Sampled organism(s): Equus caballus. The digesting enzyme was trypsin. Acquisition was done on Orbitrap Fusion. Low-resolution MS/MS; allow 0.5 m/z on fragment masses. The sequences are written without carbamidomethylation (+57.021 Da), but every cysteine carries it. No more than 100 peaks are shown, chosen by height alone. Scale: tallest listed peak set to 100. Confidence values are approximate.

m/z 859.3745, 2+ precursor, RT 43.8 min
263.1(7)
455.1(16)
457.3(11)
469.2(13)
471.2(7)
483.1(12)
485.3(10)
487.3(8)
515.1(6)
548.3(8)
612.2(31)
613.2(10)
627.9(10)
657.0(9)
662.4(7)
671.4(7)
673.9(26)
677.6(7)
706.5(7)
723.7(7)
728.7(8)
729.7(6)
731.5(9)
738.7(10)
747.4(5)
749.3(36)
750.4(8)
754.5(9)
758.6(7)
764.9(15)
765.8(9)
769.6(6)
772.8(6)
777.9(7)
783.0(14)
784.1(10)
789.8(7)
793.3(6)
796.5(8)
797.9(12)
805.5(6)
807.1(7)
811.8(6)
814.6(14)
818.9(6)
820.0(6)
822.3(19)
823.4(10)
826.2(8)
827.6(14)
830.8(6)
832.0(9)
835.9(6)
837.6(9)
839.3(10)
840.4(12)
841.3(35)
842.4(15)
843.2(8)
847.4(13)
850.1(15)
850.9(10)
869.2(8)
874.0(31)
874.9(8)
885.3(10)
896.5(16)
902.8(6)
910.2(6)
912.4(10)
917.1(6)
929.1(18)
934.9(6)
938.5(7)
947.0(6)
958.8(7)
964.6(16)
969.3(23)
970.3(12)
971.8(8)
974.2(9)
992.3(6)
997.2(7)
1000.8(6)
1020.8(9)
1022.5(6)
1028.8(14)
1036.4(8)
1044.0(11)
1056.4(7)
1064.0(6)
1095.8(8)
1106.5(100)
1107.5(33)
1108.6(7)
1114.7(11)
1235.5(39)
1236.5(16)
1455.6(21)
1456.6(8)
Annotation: [(263.1, "b2"), (455.1, "a4"), (483.1, "b4"), (612.2, "b5"), (613.2, "b5 iso1"), (662.4, "y5"), (749.3, "y6"), (750.4, "y6 iso1"), (822.3, "b7"), (823.4, "b7 iso1"), (896.5, "y7"), (969.3, "b8"), (970.3, "b8 iso1"), (1056.4, "b9"), (1106.5, "y9"), (1107.5, "y9 iso1"), (1235.5, "y10"), (1236.5, "y10 iso1"), (1455.6, "y12"), (1456.6, "y12 iso1")]
Call: DM[+15.9949]GYEPLFSWEEAK (confidence 0.90)
Mods: oxidation on M2; Intensity explained: 36%; Bonds covered: 6 of 13; Source protein: 3 beta-hydroxysteroid dehydrogenase/Delta 5-->4-isomerase (HSD3B, O46516); Organism: Equus caballus; Measured neutral mass: 1716.734 Da